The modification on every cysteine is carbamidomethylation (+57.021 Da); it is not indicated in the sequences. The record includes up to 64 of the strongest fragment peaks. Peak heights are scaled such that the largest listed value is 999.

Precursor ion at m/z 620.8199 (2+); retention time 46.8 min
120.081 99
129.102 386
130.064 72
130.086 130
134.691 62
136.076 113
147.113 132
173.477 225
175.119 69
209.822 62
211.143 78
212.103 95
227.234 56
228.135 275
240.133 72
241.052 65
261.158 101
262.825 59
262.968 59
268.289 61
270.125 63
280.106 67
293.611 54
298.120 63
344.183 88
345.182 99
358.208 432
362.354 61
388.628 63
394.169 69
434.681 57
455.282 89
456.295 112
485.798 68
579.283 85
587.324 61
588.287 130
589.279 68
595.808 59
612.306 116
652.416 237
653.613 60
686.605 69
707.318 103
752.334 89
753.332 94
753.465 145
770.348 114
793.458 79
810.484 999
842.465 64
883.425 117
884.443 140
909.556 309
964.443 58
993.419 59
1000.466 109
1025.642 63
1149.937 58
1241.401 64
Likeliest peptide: (pyro)-QWTDKQLPNK (prob. 99%)
Calculated mass: 1239.6248 Da; Neutral mass: 1239.625 Da
Peaks accounted for:
y1-H2O 129.10
y1-NH3 130.09
y1 147.11
y2 261.16
a2 270.13
b2-H2O 280.11
b2 298.12
y3 358.21
precursor-NH3(2+) 612.31
b6-H2O 752.33
b6-NH3 753.33
b6 770.35
y7 842.47
b7 883.43

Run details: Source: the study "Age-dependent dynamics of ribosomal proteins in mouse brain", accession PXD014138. Sample from Mus musculus. Sample conditions: strain: CD-1 IGS. Digestion: trypsin. Tandem mass spectra were obtained on Orbitrap Fusion.